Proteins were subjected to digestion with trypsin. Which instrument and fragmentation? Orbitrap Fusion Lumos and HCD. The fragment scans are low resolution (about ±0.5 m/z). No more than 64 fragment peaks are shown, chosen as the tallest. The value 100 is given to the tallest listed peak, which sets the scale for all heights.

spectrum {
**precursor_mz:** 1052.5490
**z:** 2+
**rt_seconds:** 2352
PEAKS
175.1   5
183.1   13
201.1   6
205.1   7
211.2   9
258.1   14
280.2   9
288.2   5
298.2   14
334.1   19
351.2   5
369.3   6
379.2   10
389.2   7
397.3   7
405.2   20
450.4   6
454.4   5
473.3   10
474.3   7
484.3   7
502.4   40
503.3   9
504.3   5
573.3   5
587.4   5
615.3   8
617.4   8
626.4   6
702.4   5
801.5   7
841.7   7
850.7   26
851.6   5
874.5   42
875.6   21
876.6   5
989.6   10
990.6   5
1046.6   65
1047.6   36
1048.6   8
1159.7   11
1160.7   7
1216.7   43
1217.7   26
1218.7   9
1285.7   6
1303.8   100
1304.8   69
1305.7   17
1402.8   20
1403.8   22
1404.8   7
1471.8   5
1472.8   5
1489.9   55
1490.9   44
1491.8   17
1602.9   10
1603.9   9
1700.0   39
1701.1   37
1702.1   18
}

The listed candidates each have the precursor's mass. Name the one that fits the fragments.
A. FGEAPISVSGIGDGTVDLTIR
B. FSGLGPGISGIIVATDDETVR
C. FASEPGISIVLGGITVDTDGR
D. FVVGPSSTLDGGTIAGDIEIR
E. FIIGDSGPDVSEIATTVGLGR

Result: A, FGEAPISVSGIGDGTVDLTIR. Per candidate, the matched b and y ions number 22 for A, 5 for B, 5 for C, 9 for D and 4 for E.

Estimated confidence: almost certain
Interpreted peaks: y1 175.1 | b2 205.1 | y2 288.2 | b3 334.1 | y3 389.2 | b4 405.2 | y4 502.4 | y4 13C 503.3 | a6 587.4 | b6 615.3 | y5 617.4 | b7 702.4 | b8 801.5 | y17++ 850.7 | y8 874.5 | y8 13C 875.6 | y9 989.6 | y9 13C 990.6 | y10 1046.6 | y10 13C 1047.6 | y11 1159.7 | y11 13C 1160.7 | y12 1216.7 | y12 13C 1217.7 | y13-H2O 1285.7 | y13 1303.8 | y13 13C 1304.8 | y14 1402.8 | y15-H2O 1471.8 | y15 1489.9 | y15 13C 1490.9 | y16 1602.9 | y16 13C 1603.9 | y17 1700.0 | y17 13C 1701.1